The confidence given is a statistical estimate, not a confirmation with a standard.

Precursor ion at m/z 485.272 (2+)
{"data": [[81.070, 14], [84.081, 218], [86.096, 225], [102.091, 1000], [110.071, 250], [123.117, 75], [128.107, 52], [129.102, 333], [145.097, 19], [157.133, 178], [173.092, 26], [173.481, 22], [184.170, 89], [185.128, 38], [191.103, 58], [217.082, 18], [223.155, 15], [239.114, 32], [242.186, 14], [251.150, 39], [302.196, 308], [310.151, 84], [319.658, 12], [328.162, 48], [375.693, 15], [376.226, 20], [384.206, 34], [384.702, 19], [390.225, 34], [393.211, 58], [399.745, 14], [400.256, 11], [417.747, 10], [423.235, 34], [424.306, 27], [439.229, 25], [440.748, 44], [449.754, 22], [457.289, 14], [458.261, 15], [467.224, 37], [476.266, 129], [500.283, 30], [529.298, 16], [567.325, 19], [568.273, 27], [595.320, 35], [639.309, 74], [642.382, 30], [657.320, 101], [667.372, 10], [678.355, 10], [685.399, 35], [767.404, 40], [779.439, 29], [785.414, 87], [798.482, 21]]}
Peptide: ALKSELHTA (0.99)
Chemical formula: C42H72N12O14 | Calculated monoisotopic mass: 968.5291 Da | Matched intensity: 45% | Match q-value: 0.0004 | From protein: Coiled-coil domain-containing protein 171 (CCDC171, Q6TFL3) | Position in protein: 1233-1241 | Neutral mass: 968.529 Da | Order taken from the database: none
Peak annotations:
84.081: immonium K-17
86.096: immonium L/I
110.071: immonium H
157.133: a_2
173.092: y_2-18
185.128: b_2
191.103: y_2
310.151: y_3-18
328.162: y_3
384.206: y_7-18^2
384.702: y_7-17^2
390.225: b_7^2
393.211: y_7^2
400.256: b_4
423.235: y_4-18
440.748: b_8^2
449.754: y_8^2
458.261: int LKSE
467.224: int SELH
476.266: p-18^2
529.298: b_5
639.309: y_6-18
642.382: b_6
657.320: y_6
767.404: y_7-18
779.439: b_7
785.414: y_7

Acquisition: Taxonomy: Homo sapiens. Sample conditions: run type: fraction series; strain: SK-N-MC expressing HLA-A*02:01; material: cells; health: Ewing sarcoma; treatment: interferon gamma; dose: 100 IU/mL; time: 24 h; extract: HLA class I peptides (bb7.2 immunoprecipitation); fraction: 10. No protease was used to prepare these peptides. MS/MS on Orbitrap Fusion, fragmentation by HCD.